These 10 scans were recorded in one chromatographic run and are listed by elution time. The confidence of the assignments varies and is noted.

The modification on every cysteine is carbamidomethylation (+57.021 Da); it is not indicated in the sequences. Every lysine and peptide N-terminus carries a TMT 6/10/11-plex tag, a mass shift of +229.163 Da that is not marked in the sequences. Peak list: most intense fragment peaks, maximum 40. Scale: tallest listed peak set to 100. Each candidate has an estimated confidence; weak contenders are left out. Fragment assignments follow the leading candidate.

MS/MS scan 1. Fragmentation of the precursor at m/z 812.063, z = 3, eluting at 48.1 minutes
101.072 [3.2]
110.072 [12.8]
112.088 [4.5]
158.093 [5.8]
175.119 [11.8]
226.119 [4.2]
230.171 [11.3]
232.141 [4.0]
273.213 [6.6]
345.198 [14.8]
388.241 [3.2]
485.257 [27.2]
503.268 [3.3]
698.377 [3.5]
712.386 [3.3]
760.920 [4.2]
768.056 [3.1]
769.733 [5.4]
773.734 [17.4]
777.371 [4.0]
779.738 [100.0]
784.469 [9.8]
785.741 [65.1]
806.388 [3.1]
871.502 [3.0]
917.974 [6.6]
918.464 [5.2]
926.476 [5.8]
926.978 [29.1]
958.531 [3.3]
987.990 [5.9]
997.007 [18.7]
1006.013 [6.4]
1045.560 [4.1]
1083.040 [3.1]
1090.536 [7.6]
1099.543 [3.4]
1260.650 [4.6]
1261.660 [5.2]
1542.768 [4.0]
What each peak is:
b3-H3PO4	485.26
b1	345.20
immonium H	110.07
y1	175.12
tag ion	230.17
y8	784.47
y1-NH3	158.09
y19²⁺	926.48
y13 iso1	1261.66
y13	1260.65
immonium R-NH3	112.09
internal PGA	226.12
y11	1045.56
y2	232.14
y10	958.53
immonium Q	101.07
a2	388.24
precursor-NH3³⁺	806.39
y9	871.50
Likeliest peptide: DAS(+79.97)PGRGSHSQSSSPGALTLGR
Confidence: 80%
Next best: DASPGRGS(+79.97)HSQSSSPGALTLGR (10%)

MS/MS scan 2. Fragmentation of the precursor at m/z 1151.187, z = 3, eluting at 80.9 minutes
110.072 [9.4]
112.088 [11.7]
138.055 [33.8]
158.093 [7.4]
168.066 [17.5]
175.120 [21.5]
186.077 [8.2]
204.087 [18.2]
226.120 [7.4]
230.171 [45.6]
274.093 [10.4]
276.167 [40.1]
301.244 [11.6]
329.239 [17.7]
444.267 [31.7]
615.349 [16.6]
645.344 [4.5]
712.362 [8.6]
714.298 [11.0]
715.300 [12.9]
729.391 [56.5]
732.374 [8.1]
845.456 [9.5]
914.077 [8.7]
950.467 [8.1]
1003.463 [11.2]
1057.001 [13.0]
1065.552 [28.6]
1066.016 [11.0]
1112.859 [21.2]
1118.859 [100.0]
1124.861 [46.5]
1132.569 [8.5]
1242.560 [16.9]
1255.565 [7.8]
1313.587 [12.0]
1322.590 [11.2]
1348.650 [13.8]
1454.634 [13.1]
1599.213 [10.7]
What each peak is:
y6	729.39
tag ion	230.17
y2	276.17
b2	444.27
y1	175.12
b1	329.24
y10	1242.56
y5	615.35
b11	1348.65
y12	1454.63
immonium R-NH3	112.09
a1	301.24
y17-H3PO4²⁺	1003.46
b6	845.46
immonium H	110.07
y6-NH3	712.36
b9	1132.57
b16-H3PO4²⁺	950.47
b5	732.37
b21-H3PO4²⁺	1255.57
internal PQ	226.12
y1-NH3	158.09
b4	645.34
Likeliest peptide: VDNSSLTGESEPQTRS(+79.97)PDCTHDNPLETR
Confidence: 90%
Next best: VDNSSLTGESEPQT(+79.97)RSPDCTHDNPLETR (5%)
Mods: phosphorylation on S16
Elemental formula: C133[13C]4H221N41[15N]O58PS
Matched intensity: 51%

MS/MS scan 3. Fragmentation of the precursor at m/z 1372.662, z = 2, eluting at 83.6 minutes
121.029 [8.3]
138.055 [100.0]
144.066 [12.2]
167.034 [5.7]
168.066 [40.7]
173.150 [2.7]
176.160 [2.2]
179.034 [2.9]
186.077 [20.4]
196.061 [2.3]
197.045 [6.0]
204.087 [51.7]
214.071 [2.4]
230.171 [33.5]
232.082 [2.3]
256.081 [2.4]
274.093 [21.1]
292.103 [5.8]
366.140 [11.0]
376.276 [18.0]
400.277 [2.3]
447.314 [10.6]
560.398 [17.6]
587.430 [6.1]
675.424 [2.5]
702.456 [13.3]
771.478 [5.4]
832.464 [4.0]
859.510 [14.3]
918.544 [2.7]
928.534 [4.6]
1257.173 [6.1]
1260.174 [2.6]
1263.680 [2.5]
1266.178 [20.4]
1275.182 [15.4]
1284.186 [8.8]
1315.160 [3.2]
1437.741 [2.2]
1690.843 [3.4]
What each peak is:
tag ion	230.17
y1	376.28
y3	560.40
y6	859.51
b2	702.46
y2	447.31
b1	587.43
b3-H3PO4	771.48
y7-H3PO4	928.53
b4-H3PO4	918.54
y4	675.42
Likeliest peptide: KDS(+79.97)FSQESSPSS(+79.97)PSDLAK
Confidence: 35%
Next best: KDSFSQESS(+79.97)PSS(+79.97)PSDLAK (20%); KDSFSQES(+79.97)SPSS(+79.97)PSDLAK (10%); KDSFSQESSPS(+79.97)S(+79.97)PSDLAK (10%)

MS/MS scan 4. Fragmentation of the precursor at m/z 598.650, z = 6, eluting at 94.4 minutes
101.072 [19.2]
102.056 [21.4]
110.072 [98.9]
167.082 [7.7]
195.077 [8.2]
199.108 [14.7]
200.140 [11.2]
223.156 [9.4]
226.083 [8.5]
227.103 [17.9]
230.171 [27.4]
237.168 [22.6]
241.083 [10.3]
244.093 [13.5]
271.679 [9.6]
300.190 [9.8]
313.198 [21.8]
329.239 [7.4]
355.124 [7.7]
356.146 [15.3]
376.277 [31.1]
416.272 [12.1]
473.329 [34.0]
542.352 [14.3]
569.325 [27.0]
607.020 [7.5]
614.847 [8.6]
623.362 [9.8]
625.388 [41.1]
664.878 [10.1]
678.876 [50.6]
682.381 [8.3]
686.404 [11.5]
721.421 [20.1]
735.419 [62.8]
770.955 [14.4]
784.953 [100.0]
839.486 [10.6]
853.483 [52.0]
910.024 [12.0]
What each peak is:
b13²⁺	784.95
immonium H	110.07
b12²⁺	735.42
b14²⁺	853.48
b11²⁺	678.88
y2	473.33
y1	376.28
tag ion	230.17
b14³⁺	569.33
y2²⁺	237.17
immonium E	102.06
immonium Q	101.07
internal PE	227.10
internal PEE	356.15
internal PE-CO	199.11
y3-H3PO4	542.35
internal EN	244.09
b2	416.27
b15²⁺	910.02
y3-H3PO4²⁺	271.68
b10²⁺	614.85
internal EN-H2O	226.08
b17³⁺	682.38
b15³⁺	607.02
b1	329.24
Likeliest peptide: VSIQSRPGSSQLVHIPEETQENISTS(+79.97)PK
Confidence: 90%
Next best: n/a
Mods: phosphorylation on S26
Elemental formula: C145[13C]8H255N40[15N]2O54P
Matched intensity: 77%

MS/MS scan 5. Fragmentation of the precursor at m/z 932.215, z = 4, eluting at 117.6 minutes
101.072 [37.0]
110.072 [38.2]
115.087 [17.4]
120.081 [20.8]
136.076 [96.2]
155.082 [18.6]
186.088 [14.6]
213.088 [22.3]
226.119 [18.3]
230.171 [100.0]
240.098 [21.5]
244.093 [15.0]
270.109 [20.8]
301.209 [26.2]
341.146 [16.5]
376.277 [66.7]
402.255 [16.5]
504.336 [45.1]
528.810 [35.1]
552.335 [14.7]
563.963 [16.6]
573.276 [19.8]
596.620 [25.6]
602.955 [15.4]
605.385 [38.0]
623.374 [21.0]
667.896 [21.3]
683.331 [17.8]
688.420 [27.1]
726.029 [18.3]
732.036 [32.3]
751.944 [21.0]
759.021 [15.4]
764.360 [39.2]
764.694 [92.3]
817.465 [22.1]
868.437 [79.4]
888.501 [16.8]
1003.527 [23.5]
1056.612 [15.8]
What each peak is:
tag ion	230.17
b17³⁺ iso1	764.69
y1	376.28
y2	504.34
b17³⁺	764.36
immonium H	110.07
y3	605.39
immonium Q	101.07
b6-H3PO4²⁺	528.81
y4-CH4SO	688.42
y7-CH4SO	1003.53
y5-CH4SO	817.47
b15³⁺	683.33
y6-CH4SO	888.50
b3²⁺	402.26
b6-H3PO4	1056.61
Likeliest peptide: KSEPSS(+79.97)PDHGSSAIEQDLAALDAEM(+15.99)TQK
Confidence: 70%
Next best: KSEPS(+79.97)SPDHGSSAIEQDLAALDAEM(+15.99)TQK (15%)

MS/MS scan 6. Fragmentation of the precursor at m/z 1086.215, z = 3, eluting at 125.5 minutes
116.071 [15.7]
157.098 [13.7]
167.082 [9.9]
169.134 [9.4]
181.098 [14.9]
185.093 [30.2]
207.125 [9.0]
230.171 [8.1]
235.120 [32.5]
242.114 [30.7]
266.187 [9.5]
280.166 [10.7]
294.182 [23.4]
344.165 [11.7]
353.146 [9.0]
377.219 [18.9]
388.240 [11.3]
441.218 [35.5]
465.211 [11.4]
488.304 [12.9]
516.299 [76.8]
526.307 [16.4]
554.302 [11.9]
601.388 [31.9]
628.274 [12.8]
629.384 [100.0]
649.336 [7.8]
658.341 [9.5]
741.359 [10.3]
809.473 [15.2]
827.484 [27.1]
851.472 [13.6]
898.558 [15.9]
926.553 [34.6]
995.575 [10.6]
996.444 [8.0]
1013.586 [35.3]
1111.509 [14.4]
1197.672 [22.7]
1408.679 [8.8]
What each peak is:
b4	629.38
b3	516.30
internal PPVM(+15.99)	441.22
b8	1013.59
b7	926.55
internal PH	235.12
a4	601.39
y3-H3PO4	242.11
y2-H3PO4	185.09
b6	827.48
internal PPV	294.18
b10	1197.67
a7	898.56
y1	116.07
b6-H2O	809.47
y10-H3PO4	1111.51
a3	488.30
internal PHTEY	628.27
internal PPVM(+15.99)I	554.30
internal PVM(+15.99)	344.17
internal PHTE	465.21
b2	388.24
b8-H2O	995.58
internal PHTEYI	741.36
internal PH-CO	207.13
y13-H3PO4	1408.68
tag ion	230.17
Likeliest peptide: GTQLPTVSPSPPVM(+15.99)IPTVPHTEYIEGS(+79.97)P
Confidence: 85%
Next best: n/a
Mods: oxidation on M14 and phosphorylation on S27
Elemental formula: C140[13C]4H228N32[15N]O48PS
Matched intensity: 81%

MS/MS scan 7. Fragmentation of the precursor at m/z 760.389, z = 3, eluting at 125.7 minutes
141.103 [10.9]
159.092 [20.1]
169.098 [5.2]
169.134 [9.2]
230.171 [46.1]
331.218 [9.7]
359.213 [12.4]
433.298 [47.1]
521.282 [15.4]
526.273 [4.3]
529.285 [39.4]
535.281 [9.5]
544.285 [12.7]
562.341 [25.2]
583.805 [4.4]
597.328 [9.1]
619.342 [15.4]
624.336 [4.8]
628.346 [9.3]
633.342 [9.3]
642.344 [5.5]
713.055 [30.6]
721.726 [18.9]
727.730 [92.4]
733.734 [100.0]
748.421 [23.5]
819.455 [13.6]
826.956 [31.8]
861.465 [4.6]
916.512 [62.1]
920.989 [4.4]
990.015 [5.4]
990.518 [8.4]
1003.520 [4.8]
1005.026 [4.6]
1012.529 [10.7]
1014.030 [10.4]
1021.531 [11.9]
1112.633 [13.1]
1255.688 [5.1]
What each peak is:
precursor-H3PO4³⁺	727.73
y6	916.51
y2	433.30
tag ion	230.17
b3-H3PO4	529.29
y13²⁺	826.96
y3	562.34
y4	748.42
immonium W	159.09
y5	819.46
y8	1112.63
b1	359.21
internal PA-CO	141.10
a1	331.22
b8-H3PO4²⁺	535.28
b10-H3PO4²⁺	633.34
internal PA	169.10
y14-H3PO4²⁺	861.47
b9-H3PO4²⁺	583.81
Likeliest peptide: ETS(+79.97)PTRGEPVPAWEGK
Confidence: 95%
Next best: n/a
Mods: phosphorylation on S3
Elemental formula: C92[13C]8H158N23[15N]2O33P
Matched intensity: 61%

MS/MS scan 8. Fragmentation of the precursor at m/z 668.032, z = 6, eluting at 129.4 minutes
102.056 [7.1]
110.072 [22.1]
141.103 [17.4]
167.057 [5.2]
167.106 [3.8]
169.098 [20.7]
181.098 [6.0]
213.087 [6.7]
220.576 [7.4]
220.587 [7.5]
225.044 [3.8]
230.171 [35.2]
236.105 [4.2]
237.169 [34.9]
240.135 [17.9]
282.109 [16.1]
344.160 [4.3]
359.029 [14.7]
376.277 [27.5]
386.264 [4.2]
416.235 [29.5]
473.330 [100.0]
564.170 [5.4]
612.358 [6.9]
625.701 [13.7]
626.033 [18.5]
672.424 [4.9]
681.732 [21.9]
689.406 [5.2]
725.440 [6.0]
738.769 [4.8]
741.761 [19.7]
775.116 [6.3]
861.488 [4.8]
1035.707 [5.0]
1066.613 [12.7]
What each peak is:
y2	473.33
tag ion	230.17
y2²⁺	237.17
b2	416.24
y1	376.28
immonium H	110.07
b15³⁺	681.73
internal PA	169.10
b13³⁺ iso1	626.03
internal PAA	240.14
internal PA-CO	141.10
b13³⁺	625.70
b8	1066.61
immonium E	102.06
b4	612.36
internal DP	213.09
b5	725.44
internal PSS(+79.97)PD	564.17
y4	689.41
internal SNLK	672.42
y6	861.49
Likeliest peptide: ADPVLLNNHSNLKPAPTVPAAPSS(+79.97)PDATSEPK
Confidence: 45%
Next best: ADPVLLNNHS(+79.97)NLKPAPTVPAAPSSPDATSEPK (15%); ADPVLLNNHSNLKPAPTVPAAPS(+79.97)SPDATSEPK (15%); ADPVLLNNHSNLKPAPT(+79.97)VPAAPSSPDATSEPK (10%)

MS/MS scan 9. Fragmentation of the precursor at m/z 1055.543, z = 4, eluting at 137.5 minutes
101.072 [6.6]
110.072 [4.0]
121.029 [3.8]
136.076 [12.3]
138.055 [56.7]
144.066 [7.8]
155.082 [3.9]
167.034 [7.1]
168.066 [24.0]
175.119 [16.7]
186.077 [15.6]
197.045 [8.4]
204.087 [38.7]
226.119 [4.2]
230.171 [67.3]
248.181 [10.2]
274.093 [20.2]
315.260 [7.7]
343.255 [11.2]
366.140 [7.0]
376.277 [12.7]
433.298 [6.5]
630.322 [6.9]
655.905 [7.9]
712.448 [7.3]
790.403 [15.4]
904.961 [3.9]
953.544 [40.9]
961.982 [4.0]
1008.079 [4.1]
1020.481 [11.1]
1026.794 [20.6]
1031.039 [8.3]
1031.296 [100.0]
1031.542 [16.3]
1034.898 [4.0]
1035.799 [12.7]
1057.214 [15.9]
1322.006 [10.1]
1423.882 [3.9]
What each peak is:
tag ion	230.17
y9	953.54
y1	175.12
b10-H3PO4²⁺	790.40
immonium Y	136.08
b1	343.26
b7-H3PO4	1020.48
precursor-H3PO4⁴⁺	1031.04
y10²⁺	655.91
a1	315.26
y11²⁺	712.45
y6	630.32
y11	1423.88
Likeliest peptide: IS(+79.97)ENYSDKSDVENADESSSSILKPLISPAAER
Confidence: 45%
Next best: ISENYS(+79.97)DKSDVENADESSSSILKPLISPAAER (30%); ISENYSDKS(+79.97)DVENADESSSSILKPLISPAAER (10%)

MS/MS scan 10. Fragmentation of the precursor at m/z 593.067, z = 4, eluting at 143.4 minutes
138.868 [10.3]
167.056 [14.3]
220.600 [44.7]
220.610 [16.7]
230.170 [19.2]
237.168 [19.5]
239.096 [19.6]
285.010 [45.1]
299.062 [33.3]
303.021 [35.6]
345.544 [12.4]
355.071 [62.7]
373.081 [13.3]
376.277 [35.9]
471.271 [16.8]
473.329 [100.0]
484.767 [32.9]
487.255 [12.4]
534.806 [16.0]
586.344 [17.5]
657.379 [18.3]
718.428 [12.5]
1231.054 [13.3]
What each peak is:
y2	473.33
y1	376.28
y2²⁺	237.17
tag ion	230.17
b4	657.38
b3	586.34
y5	718.43
Likeliest peptide: VEQALS(+79.97)EVASSLQSSAPK
Confidence: 85%
Next best: n/a
Mods: phosphorylation on S6
Elemental formula: C93[13C]8H172N23[15N]2O37P
Matched intensity: 36%

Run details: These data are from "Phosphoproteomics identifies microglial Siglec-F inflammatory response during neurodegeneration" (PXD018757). Organism: Mus musculus. Phosphoproteomics of mouse models of neurodegeneration (CK-p25, 5XFAD, Tau P301S) in hippocampus and cortex, compared with wild-type or control mice. TMT-multiplexed peptides were enriched for phosphotyrosine, MAPK/CDK substrate motifs or global phosphopeptides. Experimental condition: method: TMT labelled, phosphopeptide enrichment, LC-MS/MS. Peptides were produced with trypsin as the protease. Fragmentation method: HCD.